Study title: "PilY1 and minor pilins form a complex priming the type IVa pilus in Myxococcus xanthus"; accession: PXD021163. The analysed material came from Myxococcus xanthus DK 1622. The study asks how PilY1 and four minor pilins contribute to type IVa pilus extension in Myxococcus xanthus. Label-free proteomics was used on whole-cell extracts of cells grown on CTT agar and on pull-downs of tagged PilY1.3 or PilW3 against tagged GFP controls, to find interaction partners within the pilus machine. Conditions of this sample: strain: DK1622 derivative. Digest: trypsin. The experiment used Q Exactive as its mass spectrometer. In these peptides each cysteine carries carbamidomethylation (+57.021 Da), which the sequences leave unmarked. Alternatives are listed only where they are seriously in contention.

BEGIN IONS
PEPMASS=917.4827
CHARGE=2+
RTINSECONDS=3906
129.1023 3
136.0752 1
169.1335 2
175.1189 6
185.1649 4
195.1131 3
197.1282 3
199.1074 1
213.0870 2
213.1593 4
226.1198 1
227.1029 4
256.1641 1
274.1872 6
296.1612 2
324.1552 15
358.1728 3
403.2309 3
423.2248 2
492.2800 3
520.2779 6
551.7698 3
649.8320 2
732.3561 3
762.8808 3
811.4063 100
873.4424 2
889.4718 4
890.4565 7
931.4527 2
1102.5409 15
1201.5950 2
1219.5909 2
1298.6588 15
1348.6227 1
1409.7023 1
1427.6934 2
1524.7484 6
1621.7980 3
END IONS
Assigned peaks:
- 175.1189: y1
- 274.1872: y2
- 403.2309: y3
- 890.4565: y8
- 1102.5409: y10
- 551.7698: y10^2
- 1201.5950: y11
- 1298.6588: y12
- 649.8320: y12^2
- 1427.6934: y13
- 1524.7484: y14
- 762.8808: y14^2
- 1621.7980: y15
- 811.4063: y15^2
- 213.1593: b2
- 1409.7023: y13-H2O
- 185.1649: a2
- 169.1335: internal VP-CO
- 195.1131: internal PP
- 197.1282: internal VP
- 199.1074: internal PE-CO
- 213.0870: internal PD
- 227.1029: internal PE
- 324.1552: internal PPE
- 423.2248: internal VPPE
- 520.2779: internal PPEPV
Top candidate: IVPPEPVPDASTLDEVR 0.99
Mods: none
Precursor error: -0.6 ppm
Bond coverage: 10 of 16
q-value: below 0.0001
Organism: Myxococcus xanthus